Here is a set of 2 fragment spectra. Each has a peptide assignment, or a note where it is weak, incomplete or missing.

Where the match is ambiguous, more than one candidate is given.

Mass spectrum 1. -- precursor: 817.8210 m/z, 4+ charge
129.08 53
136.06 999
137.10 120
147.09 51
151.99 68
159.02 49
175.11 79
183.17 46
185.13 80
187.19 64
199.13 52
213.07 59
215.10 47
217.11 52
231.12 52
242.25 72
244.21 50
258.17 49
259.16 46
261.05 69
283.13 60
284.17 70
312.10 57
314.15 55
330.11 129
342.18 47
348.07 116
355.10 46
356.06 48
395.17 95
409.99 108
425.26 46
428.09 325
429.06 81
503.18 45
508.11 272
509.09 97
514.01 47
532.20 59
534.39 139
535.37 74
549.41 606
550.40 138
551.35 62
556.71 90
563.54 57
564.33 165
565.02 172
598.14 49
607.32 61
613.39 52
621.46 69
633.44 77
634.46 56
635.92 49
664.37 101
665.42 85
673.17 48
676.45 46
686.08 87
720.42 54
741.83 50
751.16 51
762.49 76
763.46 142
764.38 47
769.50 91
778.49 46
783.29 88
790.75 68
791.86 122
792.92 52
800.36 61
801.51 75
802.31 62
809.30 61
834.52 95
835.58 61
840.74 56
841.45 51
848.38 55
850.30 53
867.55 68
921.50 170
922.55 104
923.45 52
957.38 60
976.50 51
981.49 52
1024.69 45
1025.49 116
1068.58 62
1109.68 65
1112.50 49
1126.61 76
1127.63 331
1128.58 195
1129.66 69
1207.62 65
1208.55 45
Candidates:
  SAVHYDEDS(ph)GS(ph)EEETLQYFSAVDPNYR (0.25)
  SAVHYDEDSGS(ph)EEET(ph)LQYFSAVDPNYR (0.25)
  SAVHYDEDS(ph)GSEEET(ph)LQYFSAVDPNYR (0.25)
  SAVHYDEDS(ph)GSEEETLQY(ph)FSAVDPNYR (0.10)
  none of these (0.15)
Peak identities for the leading candidate:
m/z 136.06: immonium Y
m/z 549.41: y4
m/z 1127.63: y19-98^2
m/z 921.50: y8
m/z 763.46: y6
m/z 550.40: y4 13C
m/z 922.55: y8 13C
m/z 664.37: y5
m/z 834.52: y7
m/z 395.17: b4
m/z 175.11: y1
m/z 1068.58: y9
m/z 835.58: y7 13C
m/z 848.38: b14^2
m/z 258.17: b3
m/z 764.38: y6 13C

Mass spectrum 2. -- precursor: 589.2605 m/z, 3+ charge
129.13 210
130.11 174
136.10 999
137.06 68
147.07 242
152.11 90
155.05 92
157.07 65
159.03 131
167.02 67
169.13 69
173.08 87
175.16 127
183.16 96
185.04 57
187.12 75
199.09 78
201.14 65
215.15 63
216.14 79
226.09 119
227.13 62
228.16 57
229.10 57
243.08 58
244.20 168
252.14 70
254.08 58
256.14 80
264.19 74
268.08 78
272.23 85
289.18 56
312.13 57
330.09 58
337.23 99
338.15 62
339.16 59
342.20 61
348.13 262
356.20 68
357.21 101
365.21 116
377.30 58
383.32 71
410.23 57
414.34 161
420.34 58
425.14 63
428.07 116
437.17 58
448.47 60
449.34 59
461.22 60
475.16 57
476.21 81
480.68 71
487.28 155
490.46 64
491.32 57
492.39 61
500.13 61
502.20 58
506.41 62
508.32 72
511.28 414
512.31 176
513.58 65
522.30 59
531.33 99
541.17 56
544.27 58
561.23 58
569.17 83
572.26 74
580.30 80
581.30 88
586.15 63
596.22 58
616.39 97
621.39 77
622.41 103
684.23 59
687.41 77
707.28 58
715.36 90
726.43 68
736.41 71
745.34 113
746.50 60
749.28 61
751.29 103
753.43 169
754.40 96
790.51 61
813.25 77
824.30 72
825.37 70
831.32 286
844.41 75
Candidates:
  SQS(ph)GEDESLNQPGPIK (0.75)
  SQSGEDES(ph)LNQPGPIK (0.15)
Peak identities for the leading candidate:
m/z 511.28: y5
m/z 147.07: y1
m/z 512.31: y5 13C
m/z 753.43: y7
m/z 414.34: y4
m/z 357.21: y3
m/z 754.40: y7 13C
m/z 569.17: b5
m/z 256.14: y5^2
m/z 216.14: b2
m/z 813.25: b7
m/z 621.39: y6-18
m/z 586.15: b6-98
m/z 342.20: b4-98
m/z 684.23: b6

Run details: Organism(s): Mus musculus. Mass spectrometer used: Orbitrap Fusion Lumos. Fragments were measured at unit resolution, so match them within 0.5 m/z.